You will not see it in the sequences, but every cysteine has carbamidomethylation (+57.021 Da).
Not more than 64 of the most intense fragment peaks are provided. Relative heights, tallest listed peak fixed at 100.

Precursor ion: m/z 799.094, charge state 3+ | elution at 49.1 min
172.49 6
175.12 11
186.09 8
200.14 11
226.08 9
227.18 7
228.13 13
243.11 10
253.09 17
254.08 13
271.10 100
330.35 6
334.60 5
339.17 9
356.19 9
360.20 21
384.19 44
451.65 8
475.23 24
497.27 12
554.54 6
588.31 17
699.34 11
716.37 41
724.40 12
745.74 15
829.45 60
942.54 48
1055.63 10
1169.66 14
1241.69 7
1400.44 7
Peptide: [+27.9949]-NQILNLTTDNANILLQIDNAR
Estimated probability: 85%
Modified residues: formylation on the N-terminus
Monoisotopic mass: 2394.2503 Da
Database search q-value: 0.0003
What each peak is:
- 175.12: y1+
- 186.09: int NA
- 200.14: int LN-CO
- 227.18: int IL
- 228.13: int LN
- 243.11: a2+
- 253.09: b2-H2O+
- 254.08: b2-NH3+
- 271.10: b2+
- 356.19: a3+
- 360.20: y3+
- 384.19: b3+
- 475.23: y4+
- 497.27: b4+
- 588.31: y5+
- 699.34: y6-NH3+
- 716.37: y6+
- 724.40: b6+
- 829.45: y7+
- 942.54: y8+
- 1055.63: y9+
- 1169.66: y10+

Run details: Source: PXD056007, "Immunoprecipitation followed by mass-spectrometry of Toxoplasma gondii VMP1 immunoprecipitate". The sample under study is from Toxoplasma gondii RH. The sample: strain: RH TIR1; material: tachyzoites grown in human foreskin fibroblasts; genotype: VMP1 auxin-inducible degron, HA-tagged; treatment: no auxin (IAA); time: 48 h post-infection; extract: anti-HA immunoprecipitate. Digestion was done with trypsin. Mass spectrometer Q Exactive HF, fragmentation HCD.